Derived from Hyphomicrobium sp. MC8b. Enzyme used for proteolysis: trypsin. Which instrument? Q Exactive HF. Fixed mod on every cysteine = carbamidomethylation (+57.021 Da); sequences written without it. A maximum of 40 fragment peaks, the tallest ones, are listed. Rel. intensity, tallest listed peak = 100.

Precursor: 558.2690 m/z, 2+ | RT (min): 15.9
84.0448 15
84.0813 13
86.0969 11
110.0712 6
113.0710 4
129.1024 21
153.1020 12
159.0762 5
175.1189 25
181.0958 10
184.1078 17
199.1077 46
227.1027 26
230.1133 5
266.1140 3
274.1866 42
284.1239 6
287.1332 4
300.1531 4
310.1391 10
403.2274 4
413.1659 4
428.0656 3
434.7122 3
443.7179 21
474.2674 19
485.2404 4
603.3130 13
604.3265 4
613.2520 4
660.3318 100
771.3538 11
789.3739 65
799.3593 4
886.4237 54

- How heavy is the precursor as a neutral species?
  1114.523 Da; that is (m/z − 1.00728) times 2.

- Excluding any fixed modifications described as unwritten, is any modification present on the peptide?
  No, nothing to report.

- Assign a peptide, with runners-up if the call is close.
  AGTPEGEAEVR - 0.99

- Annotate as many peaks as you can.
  [(175.1189, "y1"), (274.1866, "y2"), (403.2274, "y3"), (474.2674, "y4"), (603.3130, "y5"), (660.3318, "y6"), (789.3739, "y7"), (886.4237, "y8"), (443.7179, "y8++"), (230.1133, "b3"), (771.3538, "y7-H2O"), (434.7122, "y8-H2O++"), (485.2404, "y9-H2O++"), (159.0762, "int(GT)"), (181.0958, "int(TP-H2O)"), (199.1077, "int(TP)"), (227.1027, "int(PE)"), (266.1140, "int(PEG-H2O)"), (284.1239, "int(PEG)"), (300.1531, "int(AEV)"), (413.1659, "int(PEGE)"), (84.0448, "imm(E-H2O)")]

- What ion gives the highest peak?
  The annotation at m/z 660.3318 is y6, which stands for the last 6 residues (GEAEVR), charge 1+.